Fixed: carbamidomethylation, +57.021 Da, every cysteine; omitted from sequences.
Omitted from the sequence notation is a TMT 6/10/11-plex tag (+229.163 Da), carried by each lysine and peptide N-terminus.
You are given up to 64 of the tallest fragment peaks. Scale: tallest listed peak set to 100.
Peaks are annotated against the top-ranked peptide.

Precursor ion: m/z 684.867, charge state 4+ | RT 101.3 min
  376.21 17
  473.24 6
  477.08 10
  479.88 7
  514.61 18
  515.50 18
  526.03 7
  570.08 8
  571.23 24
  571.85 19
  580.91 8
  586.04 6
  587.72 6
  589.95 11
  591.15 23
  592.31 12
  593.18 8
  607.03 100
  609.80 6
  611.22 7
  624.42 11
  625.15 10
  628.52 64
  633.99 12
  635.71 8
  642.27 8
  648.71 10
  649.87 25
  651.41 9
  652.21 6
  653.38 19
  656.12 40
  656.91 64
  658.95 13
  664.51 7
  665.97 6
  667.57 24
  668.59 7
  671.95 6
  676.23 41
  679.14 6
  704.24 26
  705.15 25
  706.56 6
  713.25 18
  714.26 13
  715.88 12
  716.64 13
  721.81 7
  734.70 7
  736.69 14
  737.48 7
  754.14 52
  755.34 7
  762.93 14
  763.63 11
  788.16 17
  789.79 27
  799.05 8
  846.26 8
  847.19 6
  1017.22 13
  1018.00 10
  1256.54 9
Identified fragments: y(1) = 376.21 | y(2) = 477.08 | y(3) = 591.15 | b(9)²⁺ = 607.03 | b(10)²⁺ = 656.12 | y(4) = 704.24 | y(10)²⁺ = 713.25 | b(11)²⁺ = 736.69 | y(11)²⁺ = 762.93 | b(16)²⁺ = 1017.22
Rank 1: QEPLLFALAVCSQCADINTK [90%]
Mods: only the fixed ones | Matched intensity: 26% | Bond coverage: 7 of 19 | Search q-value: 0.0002 | Residues whose order the peaks leave open: Q1-A9, S12-D16

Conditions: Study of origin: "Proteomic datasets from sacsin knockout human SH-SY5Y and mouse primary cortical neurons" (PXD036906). In terms of species, the sample is from Mus musculus. The enzyme used for digestion was trypsin. Fragmented using CID. Fragment tolerance: 0.5 m/z.